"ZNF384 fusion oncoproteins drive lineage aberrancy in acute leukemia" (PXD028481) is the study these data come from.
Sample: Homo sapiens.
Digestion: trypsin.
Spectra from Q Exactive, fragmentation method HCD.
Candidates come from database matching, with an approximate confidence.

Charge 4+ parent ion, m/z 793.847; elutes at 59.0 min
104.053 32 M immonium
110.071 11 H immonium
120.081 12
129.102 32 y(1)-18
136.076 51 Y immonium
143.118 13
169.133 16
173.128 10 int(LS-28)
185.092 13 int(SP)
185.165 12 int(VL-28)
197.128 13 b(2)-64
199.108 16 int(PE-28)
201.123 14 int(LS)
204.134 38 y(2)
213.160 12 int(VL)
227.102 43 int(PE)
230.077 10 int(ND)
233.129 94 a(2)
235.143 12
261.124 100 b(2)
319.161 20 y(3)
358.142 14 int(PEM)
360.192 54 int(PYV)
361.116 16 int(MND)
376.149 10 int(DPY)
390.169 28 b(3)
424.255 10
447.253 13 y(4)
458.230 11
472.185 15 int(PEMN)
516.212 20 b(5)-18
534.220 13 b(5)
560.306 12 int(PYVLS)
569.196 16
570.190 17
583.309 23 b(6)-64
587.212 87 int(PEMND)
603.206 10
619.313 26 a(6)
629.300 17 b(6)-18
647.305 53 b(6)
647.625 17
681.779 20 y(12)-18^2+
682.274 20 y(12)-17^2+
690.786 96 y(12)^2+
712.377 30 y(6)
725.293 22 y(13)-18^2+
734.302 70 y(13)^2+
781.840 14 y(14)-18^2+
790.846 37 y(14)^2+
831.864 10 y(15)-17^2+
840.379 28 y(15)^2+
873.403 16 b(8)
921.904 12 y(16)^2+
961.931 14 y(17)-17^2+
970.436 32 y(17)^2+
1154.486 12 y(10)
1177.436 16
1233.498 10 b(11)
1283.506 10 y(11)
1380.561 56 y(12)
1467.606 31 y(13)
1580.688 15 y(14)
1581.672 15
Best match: M[Oxidation]LESGLPEMNDPYVLSPEDD[Dehydrated]DDHQKDGK
Reliability: doubtful, 20%
Other candidates: M[Oxidation]LESGLPEMNDPYVLSPEDDD[Dehydrated]DHQKDGK [doubtful, 20%]; M[Oxidation]LESGLPEMNDPYVLSPEDDDD[Dehydrated]HQKDGK [doubtful, 20%]; M[Oxidation]LESGLPEMNDPYVLSPED[Dehydrated]DDDHQKDGK [doubtful, 20%]
These differ only in where the modification sits.
Taxon: Homo sapiens